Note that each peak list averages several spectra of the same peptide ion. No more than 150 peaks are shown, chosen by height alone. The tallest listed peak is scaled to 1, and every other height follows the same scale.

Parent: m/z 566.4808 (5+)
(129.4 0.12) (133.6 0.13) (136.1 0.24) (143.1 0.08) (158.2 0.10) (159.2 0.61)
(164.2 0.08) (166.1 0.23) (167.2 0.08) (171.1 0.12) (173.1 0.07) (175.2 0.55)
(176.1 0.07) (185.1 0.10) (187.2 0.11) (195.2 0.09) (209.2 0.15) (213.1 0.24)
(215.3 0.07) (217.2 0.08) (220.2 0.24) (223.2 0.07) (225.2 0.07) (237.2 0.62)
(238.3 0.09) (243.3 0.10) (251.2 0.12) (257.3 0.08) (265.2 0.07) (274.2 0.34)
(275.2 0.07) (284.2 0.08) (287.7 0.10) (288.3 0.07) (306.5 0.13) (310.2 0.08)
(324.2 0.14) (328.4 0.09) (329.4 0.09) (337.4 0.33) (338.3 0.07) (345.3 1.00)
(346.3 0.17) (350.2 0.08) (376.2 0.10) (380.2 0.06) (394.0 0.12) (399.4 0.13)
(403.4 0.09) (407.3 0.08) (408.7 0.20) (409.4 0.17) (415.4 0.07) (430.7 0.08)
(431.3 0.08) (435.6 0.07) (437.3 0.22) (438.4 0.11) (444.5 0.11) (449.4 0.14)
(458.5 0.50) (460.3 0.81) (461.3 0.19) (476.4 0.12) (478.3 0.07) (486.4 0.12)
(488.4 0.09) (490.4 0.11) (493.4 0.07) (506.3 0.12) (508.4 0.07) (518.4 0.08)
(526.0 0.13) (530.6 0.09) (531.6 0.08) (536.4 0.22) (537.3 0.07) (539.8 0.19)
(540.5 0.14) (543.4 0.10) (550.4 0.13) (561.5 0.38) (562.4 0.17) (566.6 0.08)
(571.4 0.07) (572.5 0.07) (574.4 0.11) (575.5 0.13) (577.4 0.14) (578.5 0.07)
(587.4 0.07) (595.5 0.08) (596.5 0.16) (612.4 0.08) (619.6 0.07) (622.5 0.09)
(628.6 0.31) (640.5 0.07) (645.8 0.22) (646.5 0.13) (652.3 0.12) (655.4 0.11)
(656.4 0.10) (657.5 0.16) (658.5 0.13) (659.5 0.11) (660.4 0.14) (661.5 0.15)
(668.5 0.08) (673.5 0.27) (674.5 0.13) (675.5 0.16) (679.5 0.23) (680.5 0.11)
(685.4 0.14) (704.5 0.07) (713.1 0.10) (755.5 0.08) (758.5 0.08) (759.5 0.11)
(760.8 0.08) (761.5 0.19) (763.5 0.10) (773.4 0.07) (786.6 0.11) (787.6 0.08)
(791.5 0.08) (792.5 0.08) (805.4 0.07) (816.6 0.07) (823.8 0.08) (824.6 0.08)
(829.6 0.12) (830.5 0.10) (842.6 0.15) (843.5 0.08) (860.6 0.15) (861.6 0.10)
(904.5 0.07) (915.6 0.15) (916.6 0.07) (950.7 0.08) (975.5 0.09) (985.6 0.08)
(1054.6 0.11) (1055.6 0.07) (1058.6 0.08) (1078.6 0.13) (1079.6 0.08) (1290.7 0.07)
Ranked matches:
- VHSVLHIEYPDWPDHGVATNTDAVR	0.99
Formula: C126H186N36O39
Stretches of unproven order: V1-H2, V4-L5, Y9-D11, W12-T19
Peak annotations: 345.3 = y3 | 460.3 = y4 | 237.2 = b2 | 159.2 = immonium W | 175.2 = y1 | 458.5 = b8²⁺ | 561.5 = y5 | 274.2 = y2 | 337.4 = b6²⁺ | 628.6 = y12²⁺ or b16³⁺ | 673.5 = b6 | 136.1 = immonium Y | 536.4 = b5 | 461.3 = y4 iso1 | 562.4 = y5 iso1 | 657.5 = y6-H2O | 675.5 = y6 | 209.2 = a2 | 915.6 = b8 | 324.2 = b3 | 1078.6 = b9 or y19²⁺ | 674.5 = b6 iso1 | 394.0 = b7²⁺ | 655.4 = b6-H2O | 786.6 = b7 | 158.2 = y1-NH3 | 518.4 = b5-H2O | 257.3 = y2-NH3 | 985.6 = y10-H2O | 1290.7 = b11 | 916.6 = b8 iso1 | 508.4 = a5 | 537.3 = b5 iso1

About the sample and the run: Origin (species): Zea mays. Which fragmentation method? HCD. Fragment tolerance: 0.5 m/z.